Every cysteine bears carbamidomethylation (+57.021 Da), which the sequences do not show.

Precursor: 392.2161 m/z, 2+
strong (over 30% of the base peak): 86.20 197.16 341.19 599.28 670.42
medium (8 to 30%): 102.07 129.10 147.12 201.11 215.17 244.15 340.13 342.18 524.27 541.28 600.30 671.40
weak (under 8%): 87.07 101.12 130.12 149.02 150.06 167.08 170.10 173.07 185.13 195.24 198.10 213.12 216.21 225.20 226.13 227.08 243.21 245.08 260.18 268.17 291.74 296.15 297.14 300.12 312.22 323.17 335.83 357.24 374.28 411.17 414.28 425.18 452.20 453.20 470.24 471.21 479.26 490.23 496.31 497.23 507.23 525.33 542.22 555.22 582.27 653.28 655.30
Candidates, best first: {"EIAEPPK": 0.99}
Calculated mass: 782.4174 Da
Error: +0.3 ppm
Backbone bonds with an ion: 5 of 6
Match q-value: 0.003
Precursor neutral mass: 782.418 Da
Stretches of unproven order: E1-I2
Fragment annotation:
- 341.19: y3
- 86.20: imm L/I
- 244.15: y2
- 215.17: a2
- 129.10: y1-18
- 541.28: y5
- 147.12: y1
- 102.07: a1
- 524.27: y5-17
- 296.15: b3-18
- 323.17: y3-18
- 452.20: y4-18
- 542.22: y5 isotope
- 225.20: b2-18
- 243.21: b2
- 470.24: y4
- 525.33: y5-17 isotope
- 425.18: b4-18

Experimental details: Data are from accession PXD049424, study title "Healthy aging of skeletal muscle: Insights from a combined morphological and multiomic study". The sample originates from Homo sapiens. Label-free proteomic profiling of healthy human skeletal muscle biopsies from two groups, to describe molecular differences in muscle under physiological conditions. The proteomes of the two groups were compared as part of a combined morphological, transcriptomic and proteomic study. Recorded for this sample: material: skeletal muscle biopsy; clinical group: healthy (no neuromuscular disorder); extract: whole tissue protein lysate, tryptic digest. Cleavage enzyme: trypsin. The peptide ions were fragmented by HCD; the mass spectrometer was Orbitrap Fusion Lumos. Fragments were measured at unit resolution, so match them within 0.5 m/z.